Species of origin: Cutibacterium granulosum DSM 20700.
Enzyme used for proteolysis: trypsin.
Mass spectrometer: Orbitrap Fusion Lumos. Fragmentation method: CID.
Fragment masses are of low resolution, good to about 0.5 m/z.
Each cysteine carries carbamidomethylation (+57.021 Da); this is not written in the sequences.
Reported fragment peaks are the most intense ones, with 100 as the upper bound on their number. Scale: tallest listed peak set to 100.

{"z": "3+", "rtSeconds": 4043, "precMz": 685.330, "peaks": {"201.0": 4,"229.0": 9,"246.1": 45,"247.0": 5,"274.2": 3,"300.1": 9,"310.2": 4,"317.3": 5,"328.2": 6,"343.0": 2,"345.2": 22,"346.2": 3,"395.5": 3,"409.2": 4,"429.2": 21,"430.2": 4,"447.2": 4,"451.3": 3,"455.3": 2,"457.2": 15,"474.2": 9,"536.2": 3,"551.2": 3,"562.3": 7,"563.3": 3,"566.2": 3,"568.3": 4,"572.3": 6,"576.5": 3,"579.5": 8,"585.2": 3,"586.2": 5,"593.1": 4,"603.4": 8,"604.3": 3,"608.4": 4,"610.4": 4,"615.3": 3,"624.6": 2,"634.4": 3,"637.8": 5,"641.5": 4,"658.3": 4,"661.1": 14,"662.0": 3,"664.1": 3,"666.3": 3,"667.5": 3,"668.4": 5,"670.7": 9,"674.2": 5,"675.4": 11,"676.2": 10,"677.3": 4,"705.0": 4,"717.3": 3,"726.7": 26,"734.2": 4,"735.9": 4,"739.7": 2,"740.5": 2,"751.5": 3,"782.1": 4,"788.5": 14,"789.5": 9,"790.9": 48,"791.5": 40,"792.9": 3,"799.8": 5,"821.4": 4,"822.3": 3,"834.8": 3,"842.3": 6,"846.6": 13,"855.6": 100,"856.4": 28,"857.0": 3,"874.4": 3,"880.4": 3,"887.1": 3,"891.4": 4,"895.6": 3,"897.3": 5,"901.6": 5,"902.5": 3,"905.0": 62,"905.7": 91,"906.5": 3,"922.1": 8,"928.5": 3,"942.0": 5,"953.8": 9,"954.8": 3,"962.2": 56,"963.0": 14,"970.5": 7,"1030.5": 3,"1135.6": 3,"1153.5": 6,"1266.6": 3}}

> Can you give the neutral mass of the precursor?
It is 2052.968 Da, since (m/z − 1.00728) × 3 gives that value.

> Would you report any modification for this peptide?
The answer is no.

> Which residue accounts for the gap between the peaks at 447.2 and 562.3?
Delta = 115.1; match: aspartate (D) (residue mass 115.0).

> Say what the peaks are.
310.2 y2+, 447.2 y3+, 562.3 y4+, 675.4 y5+, 788.5 y6+, 901.6 y7+, 579.5 y9++, 661.1 y10++, 726.7 y11++, 790.9 y12++, 855.6 y13++, 905.0 y14++, 962.2 y15++, 246.1 b2+, 345.2 b3+, 474.2 b4+, 897.3 b7+, 1153.5 b9+, 1266.6 b10+, 429.2 y3-H2O+, 658.3 y5-NH3+, 846.6 y13-H2O++, 229.0 b2-NH3+, 328.2 b3-NH3+, 457.2 b4-NH3+, 585.2 b5-H2O+, 586.2 b5-NH3+, 317.3 a3+, 563.3 y4+ iso1, 789.5 y6+ iso1, 902.5 y7+ iso1

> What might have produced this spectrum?
MNVEEMYQQIILDHYK
Chance of being right: 99%

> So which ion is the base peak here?
m/z 855.6 represents y13++, namely the last 13 residues (EEMYQQIILDHYK), charge 2+.

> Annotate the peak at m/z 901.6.
At m/z 901.6 the ion is y7+, which denotes the last 7 residues (IILDHYK), charge 1+.

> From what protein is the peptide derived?
NifU-like protein (H641_00277, U1GP35), residues 1 to 16.